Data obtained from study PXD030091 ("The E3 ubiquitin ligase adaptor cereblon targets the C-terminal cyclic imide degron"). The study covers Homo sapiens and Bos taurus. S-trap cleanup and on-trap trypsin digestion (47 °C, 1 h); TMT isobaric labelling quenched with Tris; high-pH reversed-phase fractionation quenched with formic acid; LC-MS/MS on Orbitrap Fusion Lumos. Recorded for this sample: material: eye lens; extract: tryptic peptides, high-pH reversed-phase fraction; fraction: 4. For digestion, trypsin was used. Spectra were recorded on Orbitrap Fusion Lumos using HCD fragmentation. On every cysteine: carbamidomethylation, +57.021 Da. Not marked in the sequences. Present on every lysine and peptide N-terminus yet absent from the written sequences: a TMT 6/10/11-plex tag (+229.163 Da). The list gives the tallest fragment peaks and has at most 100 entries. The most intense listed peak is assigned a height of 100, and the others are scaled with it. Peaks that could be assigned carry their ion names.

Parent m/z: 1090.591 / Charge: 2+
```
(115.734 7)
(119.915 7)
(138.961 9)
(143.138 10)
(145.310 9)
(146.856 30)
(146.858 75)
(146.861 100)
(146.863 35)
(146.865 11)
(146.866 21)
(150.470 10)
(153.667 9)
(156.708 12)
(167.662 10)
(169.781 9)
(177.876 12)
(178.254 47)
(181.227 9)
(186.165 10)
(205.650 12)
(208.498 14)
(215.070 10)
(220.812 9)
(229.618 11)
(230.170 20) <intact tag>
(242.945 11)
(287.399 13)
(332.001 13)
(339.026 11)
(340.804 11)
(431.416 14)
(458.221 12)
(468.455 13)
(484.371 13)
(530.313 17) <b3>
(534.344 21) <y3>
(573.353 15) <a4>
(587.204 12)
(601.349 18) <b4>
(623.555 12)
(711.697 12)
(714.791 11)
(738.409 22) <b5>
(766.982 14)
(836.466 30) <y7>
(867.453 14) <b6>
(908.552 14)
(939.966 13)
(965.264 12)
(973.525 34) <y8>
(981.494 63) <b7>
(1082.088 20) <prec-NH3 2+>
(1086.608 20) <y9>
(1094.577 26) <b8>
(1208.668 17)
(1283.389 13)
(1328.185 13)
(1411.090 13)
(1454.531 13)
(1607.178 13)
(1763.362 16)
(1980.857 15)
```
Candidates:
1. ATQAHENIIHSSGATGK - secure, 99%
From protein: Zeta-crystallin (CRYZ, O97764)
Position in protein: 308-324
Organism: Bos taurus
Measured neutral mass: 2179.167 Da